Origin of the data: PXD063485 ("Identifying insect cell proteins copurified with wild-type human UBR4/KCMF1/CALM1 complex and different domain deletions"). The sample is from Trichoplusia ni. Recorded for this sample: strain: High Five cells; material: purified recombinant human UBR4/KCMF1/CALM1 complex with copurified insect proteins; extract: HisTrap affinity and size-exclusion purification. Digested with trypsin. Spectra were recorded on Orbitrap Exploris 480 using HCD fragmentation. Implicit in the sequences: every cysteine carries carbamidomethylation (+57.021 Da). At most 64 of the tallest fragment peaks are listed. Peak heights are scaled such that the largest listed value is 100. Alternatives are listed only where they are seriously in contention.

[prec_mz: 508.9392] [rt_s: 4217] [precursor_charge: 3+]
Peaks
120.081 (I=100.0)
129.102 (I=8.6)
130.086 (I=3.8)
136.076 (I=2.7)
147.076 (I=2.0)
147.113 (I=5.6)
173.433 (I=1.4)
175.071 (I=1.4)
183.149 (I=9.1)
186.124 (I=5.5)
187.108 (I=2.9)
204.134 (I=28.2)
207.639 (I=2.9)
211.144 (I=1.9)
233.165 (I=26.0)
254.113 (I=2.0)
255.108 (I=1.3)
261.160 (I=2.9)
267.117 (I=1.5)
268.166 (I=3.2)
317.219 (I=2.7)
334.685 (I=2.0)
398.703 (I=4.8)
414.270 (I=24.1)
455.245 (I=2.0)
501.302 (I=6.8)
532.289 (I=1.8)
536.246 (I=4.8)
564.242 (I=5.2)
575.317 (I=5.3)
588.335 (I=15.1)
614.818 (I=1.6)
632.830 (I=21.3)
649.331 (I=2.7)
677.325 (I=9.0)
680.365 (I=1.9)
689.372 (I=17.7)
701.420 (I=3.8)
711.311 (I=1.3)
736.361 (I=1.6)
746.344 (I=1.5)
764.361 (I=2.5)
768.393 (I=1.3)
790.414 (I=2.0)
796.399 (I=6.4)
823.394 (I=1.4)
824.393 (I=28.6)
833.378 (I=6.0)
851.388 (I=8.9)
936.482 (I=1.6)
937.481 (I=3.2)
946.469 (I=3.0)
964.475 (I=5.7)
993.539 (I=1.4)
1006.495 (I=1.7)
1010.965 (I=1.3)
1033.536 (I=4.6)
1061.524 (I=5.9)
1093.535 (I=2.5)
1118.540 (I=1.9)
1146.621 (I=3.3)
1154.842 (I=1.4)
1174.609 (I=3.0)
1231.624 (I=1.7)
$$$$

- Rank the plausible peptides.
  FLDRYEISSPIGK
P(correct): 99%
Close rivals: none close

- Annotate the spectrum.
  147.113: y1, 204.134: y2, 317.219: y3, 414.270: y4, 207.639: y4++, 501.302: y5, 588.335: y6, 701.420: y7, 575.317: y10++, 632.830: y11++, 689.372: y12++, 261.160: b2, 532.289: b4, 824.393: b6, 937.481: b7, 129.102: y1-H2O, 130.086: y1-NH3, 186.124: y2-H2O, 187.108: y2-NH3, 680.365: y12-H2O++, 1006.495: b8-H2O, 1093.535: b9-H2O, 233.165: a2, 796.399: a6, 147.076: SS-CO internal, 175.071: SS internal, 183.149: PI-CO internal, 211.144: PI internal, 268.166: PIG internal, 564.242: DRYE internal, 120.081: immonium F, 136.076: immonium Y

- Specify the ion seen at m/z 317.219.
  At m/z 317.219 the ion is y3, which denotes the last 3 residues (IGK), charge 1+.

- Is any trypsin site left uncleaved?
  1 found, after R4.